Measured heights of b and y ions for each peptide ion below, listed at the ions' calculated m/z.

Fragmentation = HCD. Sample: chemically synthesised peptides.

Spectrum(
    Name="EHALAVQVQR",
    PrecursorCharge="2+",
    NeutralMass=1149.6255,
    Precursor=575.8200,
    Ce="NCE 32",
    data={175.119: (7, "y1"), 267.109: (62, "b2"), 303.178: (4, "y2"), 338.146: (43, "b3"), 402.246: (5, "y3"), 451.230: (7, "b4"), 511.299: (21, "y9(2+)"), 522.267: (8, "b5"), 530.305: (18, "y4"), 621.336: (3, "b6"), 629.373: (32, "y5"), 700.410: (64, "y6"), 749.394: (2, "b7"), 813.494: (59, "y7"), 848.462: (1, "b8"), 884.531: (100, "y8"), 976.521: (1, "b9"), 1021.590: (1, "y9")}
)

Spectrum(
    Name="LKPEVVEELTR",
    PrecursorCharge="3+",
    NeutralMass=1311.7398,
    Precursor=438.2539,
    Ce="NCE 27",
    data={175.119: (14, "y1"), 195.129: (2, "y3(2+)"), 234.644: (1, "b4(2+)"), 242.186: (8, "b2"), 276.167: (28, "y2"), 284.179: (3, "b5(2+)"), 324.172: (1, "y5(2+)"), 333.713: (2, "b6(2+)"), 373.706: (3, "y6(2+)"), 389.251: (37, "y3"), 398.234: (2, "b7(2+)"), 462.755: (1, "b8(2+)"), 468.282: (6, "b4"), 518.293: (61, "y4"), 519.297: (14, "b9(2+)"), 536.288: (12, "y9(2+)"), 567.350: (34, "b5"), 600.335: (7, "y10(2+)"), 647.336: (100, "y5"), 666.419: (9, "b6"), 746.404: (15, "y6"), 795.461: (4, "b7"), 845.473: (7, "y7"), 924.504: (4, "b8"), 974.515: (3, "y8")}
)

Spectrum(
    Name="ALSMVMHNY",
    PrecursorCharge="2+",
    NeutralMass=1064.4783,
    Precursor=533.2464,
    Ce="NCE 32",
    data={182.081: (85, "y1"), 185.128: (71, "b2"), 272.160: (27, "b3"), 296.124: (10, "y2"), 433.183: (88, "y3"), 564.224: (53, "y4"), 663.292: (45, "y5"), 794.332: (22, "y6"), 881.364: (100, "y7"), 994.448: (3, "y8")}
)

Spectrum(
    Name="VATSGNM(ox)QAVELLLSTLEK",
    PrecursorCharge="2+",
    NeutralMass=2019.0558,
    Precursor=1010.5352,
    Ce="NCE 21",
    data={147.113: (12, "y1"), 272.160: (17, "b3"), 276.155: (14, "y2"), 359.193: (17, "b4"), 389.239: (17, "y3"), 490.287: (26, "y4"), 530.257: (10, "b6"), 577.319: (96, "y5"), 677.292: (13, "b7"), 690.403: (68, "y6"), 803.487: (48, "y7"), 831.443: (36, "y15(2+)"), 874.959: (100, "y16(2+)"), 876.388: (18, "b9"), 916.571: (22, "y8"), 961.001: (8, "y18(2+)"), 975.456: (21, "b10"), 1045.614: (61, "y9"), 1104.499: (11, "b11"), 1144.682: (39, "y10"), 1215.719: (30, "y11"), 1330.667: (18, "b13"), 1343.778: (26, "y12"), 1443.751: (15, "b14"), 1490.813: (12, "y13"), 1661.878: (13, "y15")}
)

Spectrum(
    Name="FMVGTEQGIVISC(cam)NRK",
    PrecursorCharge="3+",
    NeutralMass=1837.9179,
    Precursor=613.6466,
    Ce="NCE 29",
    data={147.113: (21, "y1"), 279.116: (42, "b2"), 438.740: (4, "y7(2+)"), 523.792: (4, "y9(2+)"), 577.287: (7, "y4"), 587.822: (9, "y10(2+)"), 652.343: (10, "y11(2+)"), 664.320: (25, "y5"), 702.867: (8, "y12(2+)"), 731.378: (76, "y13(2+)"), 777.404: (25, "y6"), 780.912: (100, "y14(2+)"), 846.432: (20, "y15(2+)"), 876.472: (34, "y7"), 963.460: (3, "b9"), 989.556: (6, "y8"), 1046.578: (20, "y9"), 1174.636: (8, "y10")}
)

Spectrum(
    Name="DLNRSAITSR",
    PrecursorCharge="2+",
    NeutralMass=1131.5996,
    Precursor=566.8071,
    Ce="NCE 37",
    data={175.119: (29, "y1"), 229.118: (9, "b2"), 262.151: (5, "y2"), 329.169: (1, "b6(2+)"), 343.161: (2, "b3"), 363.199: (11, "y3"), 395.730: (4, "y7(2+)"), 436.235: (3, "b8(2+)"), 452.752: (6, "y8(2+)"), 476.283: (9, "y4"), 479.751: (1, "b9(2+)"), 499.262: (7, "b4"), 509.294: (100, "y9(2+)"), 547.320: (14, "y5"), 586.294: (3, "b5"), 634.352: (34, "y6"), 657.331: (15, "b6"), 770.416: (15, "b7"), 871.463: (7, "b8"), 958.495: (6, "b9")}
)

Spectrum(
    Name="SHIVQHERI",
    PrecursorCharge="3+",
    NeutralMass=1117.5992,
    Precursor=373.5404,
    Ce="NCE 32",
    data={132.102: (1, "y1"), 225.098: (100, "b2"), 277.656: (22, "y4(2+)"), 288.203: (19, "y2"), 338.182: (49, "b3"), 341.685: (3, "y5(2+)"), 391.219: (18, "y6(2+)"), 417.246: (53, "y3"), 437.251: (14, "b4"), 447.761: (8, "y7(2+)"), 554.305: (58, "y4"), 565.309: (3, "b5"), 682.363: (34, "y5"), 781.432: (19, "y6"), 894.516: (2, "y7")}
)